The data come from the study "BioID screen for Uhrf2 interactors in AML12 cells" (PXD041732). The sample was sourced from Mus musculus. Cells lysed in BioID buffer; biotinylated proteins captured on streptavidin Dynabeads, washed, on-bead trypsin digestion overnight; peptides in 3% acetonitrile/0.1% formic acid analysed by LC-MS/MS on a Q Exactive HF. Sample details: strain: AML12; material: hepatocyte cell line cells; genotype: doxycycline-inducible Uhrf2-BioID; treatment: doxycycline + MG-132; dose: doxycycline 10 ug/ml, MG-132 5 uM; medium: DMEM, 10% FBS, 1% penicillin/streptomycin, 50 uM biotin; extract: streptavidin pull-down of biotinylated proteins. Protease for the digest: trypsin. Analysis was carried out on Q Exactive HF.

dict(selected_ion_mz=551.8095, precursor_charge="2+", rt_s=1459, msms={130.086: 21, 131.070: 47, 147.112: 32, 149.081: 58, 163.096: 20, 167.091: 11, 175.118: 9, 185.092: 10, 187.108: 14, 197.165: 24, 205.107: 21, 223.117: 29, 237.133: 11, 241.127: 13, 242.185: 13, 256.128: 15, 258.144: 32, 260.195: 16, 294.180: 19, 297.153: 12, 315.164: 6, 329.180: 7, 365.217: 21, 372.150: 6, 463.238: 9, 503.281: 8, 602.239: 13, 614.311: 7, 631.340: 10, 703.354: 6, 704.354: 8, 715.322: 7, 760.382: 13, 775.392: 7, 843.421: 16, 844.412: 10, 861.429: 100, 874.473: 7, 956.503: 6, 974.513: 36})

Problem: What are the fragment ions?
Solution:
| m/z | ion |
|---|---|
| 147.112 | y1 |
| 260.195 | y2 |
| 503.281 | y4 |
| 631.340 | y5 |
| 760.382 | y6 |
| 861.429 | y7 |
| 974.513 | y8 |
| 242.185 | b2 |
| 843.421 | b7 |
| 956.503 | b8 |
| 130.086 | y1-NH3 |
| 614.311 | y5-NH3 |
| 372.150 | EQN internal |

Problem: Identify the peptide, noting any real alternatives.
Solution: KITEQNELK
Estimated probability: 99%

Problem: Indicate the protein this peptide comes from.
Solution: Structural maintenance of chromosomes flexible hinge domain-containing protein 1 (Smchd1, Q6P5D8), residues 1696 to 1704.

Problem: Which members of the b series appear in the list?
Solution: b2, b7 and b8.

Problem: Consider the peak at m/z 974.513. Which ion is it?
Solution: mz=974.513; ion=y8; description=the last 8 residues (ITEQNELK), charge 1+

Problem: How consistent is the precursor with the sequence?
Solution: m/z (calc) = 551.8088; error = +1.3 ppm.